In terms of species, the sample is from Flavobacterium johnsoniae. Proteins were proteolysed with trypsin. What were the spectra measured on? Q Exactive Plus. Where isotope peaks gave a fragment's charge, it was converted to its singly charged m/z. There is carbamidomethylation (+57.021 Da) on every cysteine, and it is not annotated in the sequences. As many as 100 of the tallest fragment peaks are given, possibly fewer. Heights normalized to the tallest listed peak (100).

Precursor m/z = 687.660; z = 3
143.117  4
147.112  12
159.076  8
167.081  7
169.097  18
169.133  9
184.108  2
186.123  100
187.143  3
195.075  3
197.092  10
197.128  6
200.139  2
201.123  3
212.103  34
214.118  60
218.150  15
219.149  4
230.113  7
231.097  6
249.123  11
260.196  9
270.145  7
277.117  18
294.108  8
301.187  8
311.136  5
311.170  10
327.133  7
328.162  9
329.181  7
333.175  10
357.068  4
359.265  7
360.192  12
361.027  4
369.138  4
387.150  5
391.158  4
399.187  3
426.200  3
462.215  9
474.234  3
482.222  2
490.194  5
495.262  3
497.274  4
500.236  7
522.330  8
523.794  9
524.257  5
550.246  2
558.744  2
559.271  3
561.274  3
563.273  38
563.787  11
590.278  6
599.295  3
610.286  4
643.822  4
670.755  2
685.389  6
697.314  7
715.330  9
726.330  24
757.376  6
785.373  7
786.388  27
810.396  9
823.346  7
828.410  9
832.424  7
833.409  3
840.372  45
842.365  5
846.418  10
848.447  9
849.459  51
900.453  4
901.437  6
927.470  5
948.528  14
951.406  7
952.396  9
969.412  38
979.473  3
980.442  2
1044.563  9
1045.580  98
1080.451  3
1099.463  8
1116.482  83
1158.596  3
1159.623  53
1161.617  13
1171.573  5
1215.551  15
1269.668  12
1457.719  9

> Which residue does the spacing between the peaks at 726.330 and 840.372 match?
The two peaks differ by 114.042; this matches asparagine (N), residue mass 114.043.

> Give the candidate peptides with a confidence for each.
  ASAVTESSLVFENYTEDAK	99%

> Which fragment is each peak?
147.112 -> y1; 218.150 -> y2; 333.175 -> y3; 462.215 -> y4; 726.330 -> y6; 840.372 -> y7; 969.412 -> y8; 1116.482 -> y9; 558.744 -> y9++; 1215.551 -> y10; 159.076 -> b2; 230.113 -> b3; 329.181 -> b4; 559.271 -> b6; 846.418 -> b9; 200.139 -> y2-H2O; 201.123 -> y2-NH3; 823.346 -> y7-NH3; 951.406 -> y8-H2O; 1099.463 -> y9-NH3; 212.103 -> b3-H2O; 311.170 -> b4-H2O; 715.330 -> b8-H2O; 828.410 -> b9-H2O; 927.470 -> b10-H2O; 301.187 -> a4; 391.158 -> internal FEN

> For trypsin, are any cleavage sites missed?
Missed sites: 0.

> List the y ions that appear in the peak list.
y1, y2, y3, y4, y6, y7, y8, y9 and y10.

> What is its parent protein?
Serine aminopeptidase S33 domain-containing protein (SAMN05444388_101195, A0A1M5G022), residues 106 to 124.